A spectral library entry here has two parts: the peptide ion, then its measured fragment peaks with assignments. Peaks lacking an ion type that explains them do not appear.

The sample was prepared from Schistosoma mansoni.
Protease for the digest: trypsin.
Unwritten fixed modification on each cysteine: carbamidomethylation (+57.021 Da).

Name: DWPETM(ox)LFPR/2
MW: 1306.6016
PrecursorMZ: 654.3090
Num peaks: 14
102.055 7 immonium E
120.081 50 immonium F
175.119 23 y1
272.172 18 y2
274.119 46 a2
284.103 7 b2-H2O
302.113 9 b2
419.241 6 y3
716.409 39 y6-CH4SO
780.409 14 y6
845.454 22 y7-CH4SO
909.448 15 y7
942.505 100 y8-CH4SO
1006.500 38 y8
Conf.: near certain

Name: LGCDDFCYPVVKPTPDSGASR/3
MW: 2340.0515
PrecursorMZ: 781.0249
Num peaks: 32
169.132 4 int PV-CO
171.113 5 b2
175.119 3 y1
197.129 9 int PV
218.060 3 int GC
228.170 6 int VK
276.064 4 int CD
296.107 3 int CY-CO
296.197 8 int PVV
324.102 2 int CY
331.144 4 b3
333.087 3 int GCD
360.192 2 int YPV
391.092 7 int CDD
423.134 3 int DFC
424.293 4 int PVVK
446.173 4 b4
448.115 3 int GCDD
477.241 24 y5
538.161 3 int CDDF
655.858 2 y13^2
689.321 14 y7
790.371 4 y8
869.409 6 y9-H2O
887.422 100 y9
890.935 2 y16^2
1015.516 34 y10
1114.586 13 y11
1213.657 4 y12
1310.705 43 y13
1473.760 4 y14
1633.805 3 y15
Conf.: near certain